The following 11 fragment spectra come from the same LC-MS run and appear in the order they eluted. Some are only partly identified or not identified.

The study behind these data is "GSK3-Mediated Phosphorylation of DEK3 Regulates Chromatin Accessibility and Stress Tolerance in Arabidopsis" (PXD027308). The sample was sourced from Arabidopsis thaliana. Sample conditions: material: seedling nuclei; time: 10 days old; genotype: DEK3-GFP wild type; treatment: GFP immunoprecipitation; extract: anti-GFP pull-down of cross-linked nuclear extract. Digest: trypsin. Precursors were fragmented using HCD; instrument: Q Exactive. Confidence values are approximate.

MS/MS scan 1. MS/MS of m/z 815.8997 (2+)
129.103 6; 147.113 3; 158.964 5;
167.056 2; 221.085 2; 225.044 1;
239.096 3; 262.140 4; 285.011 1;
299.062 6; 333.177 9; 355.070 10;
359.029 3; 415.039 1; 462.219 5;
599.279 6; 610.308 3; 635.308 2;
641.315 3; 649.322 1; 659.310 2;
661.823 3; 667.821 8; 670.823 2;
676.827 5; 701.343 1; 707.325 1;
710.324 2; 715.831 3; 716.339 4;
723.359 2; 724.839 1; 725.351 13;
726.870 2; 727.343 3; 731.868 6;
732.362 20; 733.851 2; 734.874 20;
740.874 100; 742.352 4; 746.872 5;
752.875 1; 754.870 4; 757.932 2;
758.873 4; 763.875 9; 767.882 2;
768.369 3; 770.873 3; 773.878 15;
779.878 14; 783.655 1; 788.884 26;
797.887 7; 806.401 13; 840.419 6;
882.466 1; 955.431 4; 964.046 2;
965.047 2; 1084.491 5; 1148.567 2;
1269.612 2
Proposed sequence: not identified

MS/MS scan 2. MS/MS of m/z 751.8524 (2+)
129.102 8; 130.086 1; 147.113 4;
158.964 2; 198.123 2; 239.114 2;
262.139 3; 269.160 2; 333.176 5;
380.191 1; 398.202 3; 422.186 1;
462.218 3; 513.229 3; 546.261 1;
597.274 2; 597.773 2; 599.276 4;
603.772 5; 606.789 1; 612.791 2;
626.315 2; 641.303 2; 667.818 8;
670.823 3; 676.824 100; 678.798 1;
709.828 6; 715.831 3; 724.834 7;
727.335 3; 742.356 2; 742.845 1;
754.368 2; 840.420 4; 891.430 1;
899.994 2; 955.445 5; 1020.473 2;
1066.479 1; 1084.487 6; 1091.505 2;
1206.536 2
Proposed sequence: AGK[Hex]EDIQHEADK
P(correct): 80%
Assignments: y_1-H2O+ at 129.102, y_1-NH3+ at 130.086, y_1+ at 147.113, y_2+ at 262.139, y_3+ at 333.176, y_4+ at 462.218, y_5+ at 599.276, b_11++ at 678.798, y_6+ at 727.335, precursor-H2O++ at 742.845, y_7+ at 840.420, y_8+ at 955.445, y_9-H2O+ at 1066.479, y_9+ at 1084.487

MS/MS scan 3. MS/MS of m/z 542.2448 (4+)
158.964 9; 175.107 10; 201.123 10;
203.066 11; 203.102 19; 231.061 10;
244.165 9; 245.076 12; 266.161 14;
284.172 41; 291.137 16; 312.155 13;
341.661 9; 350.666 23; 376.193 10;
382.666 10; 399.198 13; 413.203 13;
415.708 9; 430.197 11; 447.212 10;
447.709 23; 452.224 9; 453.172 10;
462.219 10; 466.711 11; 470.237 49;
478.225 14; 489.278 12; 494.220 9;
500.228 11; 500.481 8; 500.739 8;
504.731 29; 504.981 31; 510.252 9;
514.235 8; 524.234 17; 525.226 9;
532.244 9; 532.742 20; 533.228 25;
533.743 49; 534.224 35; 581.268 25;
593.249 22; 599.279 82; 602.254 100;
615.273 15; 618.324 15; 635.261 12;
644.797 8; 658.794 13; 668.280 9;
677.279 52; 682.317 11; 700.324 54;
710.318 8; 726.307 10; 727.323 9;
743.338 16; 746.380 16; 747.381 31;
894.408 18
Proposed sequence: DDEK[Hex]ETKETDITEADHK
P(correct): 45%
Also possible: DDEKETK[Hex]ETDITEADHK - 25%
The peaks do not settle the modification site.
Assignments, assuming the first: a_2+ at 203.066, b_2+ at 231.061, y_2-H2O+ at 266.161, y_2+ at 284.172, y_5-H2O++ at 291.137, y_6-H2O++ at 341.661, y_6++ at 350.666, y_3+ at 399.198, y_4-H2O+ at 452.224, internal EADH at 453.172, y_4+ at 470.237, y_5-H2O+ at 581.268, y_5+ at 599.279, b_10-H2O++ at 668.280, b_10++ at 677.279, y_6-H2O+ at 682.317, y_6+ at 700.324

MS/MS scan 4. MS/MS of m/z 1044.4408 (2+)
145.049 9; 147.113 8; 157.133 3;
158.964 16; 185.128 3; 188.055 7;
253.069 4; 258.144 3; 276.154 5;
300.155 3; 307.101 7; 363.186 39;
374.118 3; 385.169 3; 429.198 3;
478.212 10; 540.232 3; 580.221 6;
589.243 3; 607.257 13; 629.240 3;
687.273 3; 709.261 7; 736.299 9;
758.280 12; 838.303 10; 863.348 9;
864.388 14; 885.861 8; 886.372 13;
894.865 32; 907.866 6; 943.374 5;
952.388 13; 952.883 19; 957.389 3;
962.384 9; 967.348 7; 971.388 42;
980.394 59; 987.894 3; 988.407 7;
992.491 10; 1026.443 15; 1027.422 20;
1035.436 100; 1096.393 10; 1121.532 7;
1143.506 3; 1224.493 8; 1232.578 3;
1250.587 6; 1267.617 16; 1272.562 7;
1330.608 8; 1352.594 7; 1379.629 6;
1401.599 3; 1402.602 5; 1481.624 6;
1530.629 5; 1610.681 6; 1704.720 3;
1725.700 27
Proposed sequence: LADEEEEEEKKEEDSEK with a sodium ion in place of a proton (+21.982 Da) (unlocalised)
P(correct): 90%
Assignments: y_1+ at 147.113, a_2+ at 157.133, b_2+ at 185.128, y_2-H2O+ at 258.144, y_2+ at 276.154, b_3+ at 300.155, y_3+ at 363.186, internal DEE at 374.118, b_4+ at 429.198, y_4+ at 478.212, b_5-H2O+ at 540.232, y_5-H2O+ at 589.243, y_5+ at 607.257, b_6+ at 709.261, y_6+ at 736.299, b_7+ at 838.303, b_14++ at 863.348, y_7+ at 864.388, y_14-H2O++ at 885.861, y_14++ at 894.865, y_15-H2O++ at 943.374, y_15++ at 952.388, y_15++ M+1 at 952.883, b_16-H2O++ at 962.384, b_8+ at 967.348, b_16++ at 971.388, y_16++ at 987.894, y_8+ at 992.491, precursor-H2O++ at 1035.436, b_9+ at 1096.393, y_9+ at 1121.532, b_10+ at 1224.493, y_10-H2O+ at 1232.578, y_10+ at 1250.587, b_11+ at 1352.594, y_11+ at 1379.629, b_12+ at 1481.624, y_12+ at 1530.629, b_13+ at 1610.681, b_14+ at 1725.700

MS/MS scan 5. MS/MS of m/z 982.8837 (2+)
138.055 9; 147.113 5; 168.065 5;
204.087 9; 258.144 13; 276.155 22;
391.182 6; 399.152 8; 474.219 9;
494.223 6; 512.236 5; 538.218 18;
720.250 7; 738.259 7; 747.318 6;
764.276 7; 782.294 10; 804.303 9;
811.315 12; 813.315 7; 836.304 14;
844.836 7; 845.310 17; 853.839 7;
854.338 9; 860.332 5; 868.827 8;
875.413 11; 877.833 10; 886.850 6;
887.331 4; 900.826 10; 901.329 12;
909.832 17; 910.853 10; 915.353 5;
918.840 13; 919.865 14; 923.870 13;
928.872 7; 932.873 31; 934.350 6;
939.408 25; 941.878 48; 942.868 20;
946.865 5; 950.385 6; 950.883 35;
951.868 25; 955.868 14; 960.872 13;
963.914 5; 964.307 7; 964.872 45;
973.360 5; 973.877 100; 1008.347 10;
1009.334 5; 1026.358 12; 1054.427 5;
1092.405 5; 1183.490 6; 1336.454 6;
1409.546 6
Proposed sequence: EEGTLVDEDKGTDM[Oxidation]DEK with a calcium ion in place of two protons (+37.947 Da); the site is not settled
P(correct): 90%
Assignments: y_1+ at 147.113, y_2-H2O+ at 258.144, y_2+ at 276.155, y_3+ at 391.182, b_4-H2O+ at 399.152, y_4-CH4SO+ at 474.219, b_5-H2O+ at 512.236, y_4+ at 538.218, y_7-CH4SO+ at 747.318, b_7-H2O+ at 764.276, b_7+ at 782.294, y_7+ at 811.315, b_15-H2O++ at 836.304, y_15-H2O++ at 844.836, b_15++ at 845.310, y_15++ at 853.839, y_15++ M+1 at 854.338, y_8-CH4SO+ at 875.413, b_16-H2O++ at 900.826, b_16-H2O++ M+1 at 901.329, b_16++ at 909.832, y_8+ at 939.408, precursor-CH4SO++ at 950.883, precursor-H2O++ at 973.877, b_9-H2O+ at 1008.347, b_9+ at 1026.358, y_9+ at 1054.427, y_10+ at 1183.490, y_11+ at 1336.454, b_13-H2O+ at 1409.546

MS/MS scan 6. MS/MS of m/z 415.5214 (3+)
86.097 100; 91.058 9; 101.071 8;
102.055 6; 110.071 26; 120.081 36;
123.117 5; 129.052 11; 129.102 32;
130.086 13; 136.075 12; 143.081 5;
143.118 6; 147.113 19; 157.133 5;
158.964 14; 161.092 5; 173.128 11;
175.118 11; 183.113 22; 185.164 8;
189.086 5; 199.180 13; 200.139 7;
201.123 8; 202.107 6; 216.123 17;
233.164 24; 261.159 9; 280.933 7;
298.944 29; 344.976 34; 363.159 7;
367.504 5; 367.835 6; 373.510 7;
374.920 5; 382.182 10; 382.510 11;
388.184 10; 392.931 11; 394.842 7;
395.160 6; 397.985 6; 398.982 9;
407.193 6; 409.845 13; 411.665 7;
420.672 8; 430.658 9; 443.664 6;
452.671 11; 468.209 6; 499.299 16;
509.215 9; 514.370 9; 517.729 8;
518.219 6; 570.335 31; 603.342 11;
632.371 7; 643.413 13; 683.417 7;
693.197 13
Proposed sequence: QVLDNLTM[Oxidation]EK + a calcium ion in place of two protons (+37.947 Da) (site open)
P(correct): 35%
Assignments: immonium L/I at 86.097, a_1+ at 101.071, y_1-H2O+ at 129.102, y_1-NH3+ at 130.086, y_1+ at 147.113, a_2+ at 200.139, y_6-CH4SO++ at 363.159, y_6++ at 395.160, precursor-NH3+++ at 409.845, y_7-CH4SO++ at 420.672, y_7-H2O++ at 443.664, y_7++ at 452.671, y_8++ at 509.215

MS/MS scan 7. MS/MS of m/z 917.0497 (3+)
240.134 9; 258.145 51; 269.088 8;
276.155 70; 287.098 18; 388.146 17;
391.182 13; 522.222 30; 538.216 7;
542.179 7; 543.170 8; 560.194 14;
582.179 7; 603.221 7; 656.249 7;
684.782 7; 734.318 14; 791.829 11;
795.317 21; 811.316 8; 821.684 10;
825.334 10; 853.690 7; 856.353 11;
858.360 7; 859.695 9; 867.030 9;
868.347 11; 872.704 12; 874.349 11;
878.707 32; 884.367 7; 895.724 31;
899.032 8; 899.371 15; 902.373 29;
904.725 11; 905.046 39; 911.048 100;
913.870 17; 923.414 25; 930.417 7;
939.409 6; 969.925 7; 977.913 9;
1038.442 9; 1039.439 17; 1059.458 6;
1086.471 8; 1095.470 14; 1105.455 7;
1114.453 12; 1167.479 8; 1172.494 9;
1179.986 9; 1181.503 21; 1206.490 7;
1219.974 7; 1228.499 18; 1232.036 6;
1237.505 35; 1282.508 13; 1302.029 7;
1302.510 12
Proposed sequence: none found

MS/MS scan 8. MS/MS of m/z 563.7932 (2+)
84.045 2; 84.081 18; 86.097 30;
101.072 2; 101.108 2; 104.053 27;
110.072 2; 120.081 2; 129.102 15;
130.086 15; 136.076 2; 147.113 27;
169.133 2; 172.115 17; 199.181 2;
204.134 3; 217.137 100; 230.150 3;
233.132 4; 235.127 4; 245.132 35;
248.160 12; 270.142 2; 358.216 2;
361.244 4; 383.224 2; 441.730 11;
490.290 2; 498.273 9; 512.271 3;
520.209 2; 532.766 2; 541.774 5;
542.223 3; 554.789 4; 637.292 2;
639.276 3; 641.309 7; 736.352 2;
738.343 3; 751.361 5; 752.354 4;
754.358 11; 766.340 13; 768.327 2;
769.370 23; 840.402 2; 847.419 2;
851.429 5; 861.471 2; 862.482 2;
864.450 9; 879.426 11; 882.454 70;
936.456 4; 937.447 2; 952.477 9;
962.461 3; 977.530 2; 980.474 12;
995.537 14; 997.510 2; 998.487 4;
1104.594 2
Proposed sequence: MIIQEELTK and a sodium ion in place of a proton (+21.982 Da), position not fixed by the fragments
P(correct): 90%
Assignments: immonium E-H2O at 84.045, immonium K-NH3 at 84.081, immonium L/I at 86.097, immonium Q at 101.072, immonium K at 101.108, immonium M at 104.053, y_1-H2O+ at 129.102, y_1-NH3+ at 130.086, y_1+ at 147.113, a_2+ at 217.137, y_2-H2O+ at 230.150, b_2+ at 245.132, y_2+ at 248.160, b_3+ at 358.216, y_3+ at 361.244, y_7++ at 441.730, y_4+ at 490.290, y_8++ at 498.273, precursor-H2O++ at 554.789, y_5+ at 641.309, a_6+ at 738.343, y_6-H2O+ at 751.361, b_6+ at 766.340, y_6+ at 769.370, a_7+ at 851.429, y_7-H2O+ at 864.450, b_7+ at 879.426, y_7+ at 882.454, a_8+ at 952.477, b_8-H2O+ at 962.461, y_8-H2O+ at 977.530, b_8+ at 980.474, y_8+ at 995.537

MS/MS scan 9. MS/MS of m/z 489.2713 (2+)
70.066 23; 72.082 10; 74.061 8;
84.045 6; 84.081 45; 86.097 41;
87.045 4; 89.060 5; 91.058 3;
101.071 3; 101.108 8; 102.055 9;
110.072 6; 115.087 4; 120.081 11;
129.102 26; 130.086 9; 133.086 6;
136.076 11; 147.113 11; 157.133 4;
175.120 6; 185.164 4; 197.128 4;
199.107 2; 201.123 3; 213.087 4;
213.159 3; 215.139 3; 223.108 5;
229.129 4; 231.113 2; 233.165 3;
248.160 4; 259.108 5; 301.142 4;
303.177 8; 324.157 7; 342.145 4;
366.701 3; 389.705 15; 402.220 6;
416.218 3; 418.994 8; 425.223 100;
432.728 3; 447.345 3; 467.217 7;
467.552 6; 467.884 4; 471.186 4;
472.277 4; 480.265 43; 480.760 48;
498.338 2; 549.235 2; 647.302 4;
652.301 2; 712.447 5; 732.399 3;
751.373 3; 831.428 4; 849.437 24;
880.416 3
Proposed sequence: LVLPGELAK + a calcium ion in place of two protons (+37.947 Da) (site open)
P(correct): 30%
Assignments: immonium P at 70.066, immonium V at 72.082, immonium K-NH3 at 84.081, immonium L/I at 86.097, immonium K at 101.108, y_1-H2O+ at 129.102, y_1-NH3+ at 130.086, y_1+ at 147.113, a_2+ at 185.164, y_2-NH3+ at 201.123, b_2+ at 213.159, y_8++ at 432.728, precursor-H2O++ at 480.265, precursor-NH3++ at 480.760, b_6+ at 647.302, y_6+ at 652.301, b_8+ at 831.428

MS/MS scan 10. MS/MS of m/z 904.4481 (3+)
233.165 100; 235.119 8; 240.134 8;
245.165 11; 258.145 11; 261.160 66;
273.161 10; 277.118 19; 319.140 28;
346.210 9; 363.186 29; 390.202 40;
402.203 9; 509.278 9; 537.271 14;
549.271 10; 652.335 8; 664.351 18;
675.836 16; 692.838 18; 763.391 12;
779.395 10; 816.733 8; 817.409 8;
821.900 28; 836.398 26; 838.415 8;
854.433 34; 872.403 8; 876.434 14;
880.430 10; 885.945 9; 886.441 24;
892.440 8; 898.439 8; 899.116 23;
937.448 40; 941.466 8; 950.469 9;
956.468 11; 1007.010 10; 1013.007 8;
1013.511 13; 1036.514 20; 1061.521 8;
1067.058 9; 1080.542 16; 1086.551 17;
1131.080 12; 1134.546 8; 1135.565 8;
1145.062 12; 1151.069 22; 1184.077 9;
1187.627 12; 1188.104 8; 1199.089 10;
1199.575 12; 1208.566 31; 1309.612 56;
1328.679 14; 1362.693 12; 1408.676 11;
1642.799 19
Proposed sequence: no reliable match

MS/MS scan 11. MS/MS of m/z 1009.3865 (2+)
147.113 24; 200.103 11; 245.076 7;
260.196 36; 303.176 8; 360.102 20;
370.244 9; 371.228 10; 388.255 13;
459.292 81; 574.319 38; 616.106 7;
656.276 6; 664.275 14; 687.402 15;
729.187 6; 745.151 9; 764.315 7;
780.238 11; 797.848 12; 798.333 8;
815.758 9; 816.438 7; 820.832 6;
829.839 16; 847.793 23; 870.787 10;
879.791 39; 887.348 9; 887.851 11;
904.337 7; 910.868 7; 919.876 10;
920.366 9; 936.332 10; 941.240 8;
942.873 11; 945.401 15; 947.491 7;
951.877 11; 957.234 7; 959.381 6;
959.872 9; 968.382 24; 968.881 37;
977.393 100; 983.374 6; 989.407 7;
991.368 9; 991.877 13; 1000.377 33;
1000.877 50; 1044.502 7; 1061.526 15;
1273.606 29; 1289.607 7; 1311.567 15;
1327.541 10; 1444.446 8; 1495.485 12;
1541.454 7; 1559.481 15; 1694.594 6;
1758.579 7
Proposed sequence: DEDM[Oxidation]AEPDNMEIDAQIK with a calcium ion in place of two protons (+37.947 Da); the site is not settled
P(correct): 85%
Assignments: y_1+ at 147.113, internal AQ at 200.103, b_2+ at 245.076, y_2+ at 260.196, b_3+ at 360.102, y_3-H2O+ at 370.244, y_3-NH3+ at 371.228, y_3+ at 388.255, y_4+ at 459.292, y_5+ at 574.319, y_11++ at 656.276, y_6+ at 687.402, y_7+ at 816.438, y_14-H2O++ at 820.832, y_14++ at 829.839, y_15++ at 887.348, y_15++ M+1 at 887.851, y_16-CH4SO++ at 919.876, y_16-H2O++ at 942.873, y_8+ at 947.491, y_16++ at 951.877, b_8+ at 957.234, precursor-CH4SO++ at 977.393, precursor-H2O++ at 1000.377, precursor-NH3++ at 1000.877, y_9-NH3+ at 1044.502, y_9+ at 1061.526, y_11+ at 1311.567, b_12+ at 1444.446, b_13-CH4SO+ at 1495.485, b_13-H2O+ at 1541.454, b_13+ at 1559.481, b_15+ at 1758.579